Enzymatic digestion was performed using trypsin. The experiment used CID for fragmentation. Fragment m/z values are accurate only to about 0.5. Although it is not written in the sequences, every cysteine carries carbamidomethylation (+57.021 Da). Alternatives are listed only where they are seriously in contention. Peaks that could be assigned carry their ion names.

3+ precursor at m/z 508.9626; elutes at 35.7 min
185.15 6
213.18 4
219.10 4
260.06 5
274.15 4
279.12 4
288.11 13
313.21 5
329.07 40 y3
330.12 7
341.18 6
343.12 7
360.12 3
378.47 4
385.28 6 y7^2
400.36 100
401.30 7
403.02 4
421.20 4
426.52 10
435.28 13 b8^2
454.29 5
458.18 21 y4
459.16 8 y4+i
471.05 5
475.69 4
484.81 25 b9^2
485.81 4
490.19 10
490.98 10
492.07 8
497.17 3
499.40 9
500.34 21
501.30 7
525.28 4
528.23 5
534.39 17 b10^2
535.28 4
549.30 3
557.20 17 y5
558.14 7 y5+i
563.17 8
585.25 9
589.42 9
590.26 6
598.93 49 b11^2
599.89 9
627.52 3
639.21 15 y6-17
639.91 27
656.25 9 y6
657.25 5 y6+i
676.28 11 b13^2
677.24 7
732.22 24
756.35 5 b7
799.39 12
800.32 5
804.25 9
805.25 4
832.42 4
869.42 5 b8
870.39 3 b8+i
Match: LKQEGSIIVVEGPR [very high]
PTMs: none
Formula: C67H117N19O21
Monoisotopic mass: 1523.8671 Da
Matched intensity: 37%
Bond coverage: 6 of 13
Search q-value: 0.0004
Neutral mass: 1523.866 Da